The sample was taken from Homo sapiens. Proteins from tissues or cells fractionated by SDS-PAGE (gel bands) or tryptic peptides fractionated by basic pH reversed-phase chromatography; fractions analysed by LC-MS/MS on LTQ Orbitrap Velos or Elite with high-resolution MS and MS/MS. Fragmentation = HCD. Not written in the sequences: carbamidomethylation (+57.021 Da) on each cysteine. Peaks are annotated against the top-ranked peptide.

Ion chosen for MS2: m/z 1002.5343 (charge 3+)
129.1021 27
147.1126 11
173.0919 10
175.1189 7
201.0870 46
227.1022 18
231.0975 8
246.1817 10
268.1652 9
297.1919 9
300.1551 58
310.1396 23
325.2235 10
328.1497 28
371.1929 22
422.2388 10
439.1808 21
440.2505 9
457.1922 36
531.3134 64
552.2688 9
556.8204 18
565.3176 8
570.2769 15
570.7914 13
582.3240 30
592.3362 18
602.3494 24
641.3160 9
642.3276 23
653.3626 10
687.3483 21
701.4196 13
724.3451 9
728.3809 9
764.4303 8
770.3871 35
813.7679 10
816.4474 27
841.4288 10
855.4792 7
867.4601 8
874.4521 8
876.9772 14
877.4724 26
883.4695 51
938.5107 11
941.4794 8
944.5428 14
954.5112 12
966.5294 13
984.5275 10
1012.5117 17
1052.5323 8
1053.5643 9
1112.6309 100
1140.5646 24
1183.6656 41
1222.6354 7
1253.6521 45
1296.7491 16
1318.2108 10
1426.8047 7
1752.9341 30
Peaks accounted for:
ion	m/z
y1-H2O	129.1021
y1	147.1126
a2	173.0919
b2	201.0870
internal-PE	227.1022
internal-ET	231.0975
y2	246.1817
internal-VAP	268.1652
internal-PAK	297.1919
b3	300.1551
internal-PET-H2O	310.1396
internal-PVK	325.2235
internal-PET	328.1497
b4	371.1929
internal-PVKD	440.2505
internal-PETE	457.1922
y5	531.3134
y11^2	556.8204
internal-PETEI	570.2769
b11^2	570.7914
internal-PAKDVA	582.3240
y12^2	592.3362
y6	602.3494
internal-PETEIA	641.3160
internal-PVKDMA	642.3276
y7	701.4196
y8	816.4474
y17^2	876.9772
y17^2 13C	877.4724
b9	941.4794
y9	944.5428
b10	1012.5117
y11	1112.6309
b11	1140.5646
y12	1183.6656
b12	1253.6521
y13	1296.7491
y25^2	1318.2108
y17	1752.9341
Possible sequences: {"AEVAPVKDMAQLPETEIAPAKDVAPSTVK": "very high"}
Mods: none | Monoisotopic mass: 3004.5791 Da | Species: Homo sapiens | Neutral mass: 3004.581 Da | Order not fixed by the main ion series: A1-E2, P5-M9, P13-E16, P19-A20, P25-T27